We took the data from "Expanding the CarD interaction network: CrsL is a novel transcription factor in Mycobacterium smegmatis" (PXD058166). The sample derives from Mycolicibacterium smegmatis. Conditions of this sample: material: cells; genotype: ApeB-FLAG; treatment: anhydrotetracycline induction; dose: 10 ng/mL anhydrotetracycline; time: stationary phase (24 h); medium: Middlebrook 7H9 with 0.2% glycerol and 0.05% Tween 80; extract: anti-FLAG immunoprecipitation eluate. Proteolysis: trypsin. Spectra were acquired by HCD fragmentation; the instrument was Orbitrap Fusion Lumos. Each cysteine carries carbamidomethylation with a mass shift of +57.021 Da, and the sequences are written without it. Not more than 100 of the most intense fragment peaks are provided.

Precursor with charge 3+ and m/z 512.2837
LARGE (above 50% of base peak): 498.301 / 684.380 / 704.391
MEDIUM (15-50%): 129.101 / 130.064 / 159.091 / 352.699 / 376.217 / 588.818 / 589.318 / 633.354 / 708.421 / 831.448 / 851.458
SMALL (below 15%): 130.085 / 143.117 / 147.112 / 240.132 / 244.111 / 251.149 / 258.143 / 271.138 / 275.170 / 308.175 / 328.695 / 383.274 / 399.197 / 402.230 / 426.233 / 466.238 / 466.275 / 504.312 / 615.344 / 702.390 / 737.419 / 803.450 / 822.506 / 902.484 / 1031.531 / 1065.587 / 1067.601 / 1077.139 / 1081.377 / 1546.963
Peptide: RIIDWFAEKTQK (confidence 0.99)
Monoisotopic mass: 1533.8304 Da | Precursor error: -0.7 ppm | Share of listed intensity explained: 72% | Backbone bonds with an ion: 9 of 11 | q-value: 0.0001 | Protein: Trehalose monomycolate exporter MmpL3 (mmpL3, A0QP27) | Species: Mycolicibacterium smegmatis | Neutral mass: 1533.829 Da | Order taken from the database: R1-I3
Fragment ions: 498.301 = b4, 684.380 = b5, 704.391 = y6, 159.091 = imm W, 633.354 = y5, 831.448 = b6, 129.101 = y1-H2O, 851.458 = y7, 376.217 = y3, 352.699 = y6²⁺, 504.312 = y4, 147.112 = y1, 426.233 = y7²⁺, 383.274 = b3, 308.175 = y5-H2O²⁺, 1031.531 = b8, 258.143 = y2-NH3, 615.344 = y5-H2O, 902.484 = b7, 130.085 = y1-NH3, 803.450 = a6, 275.170 = y2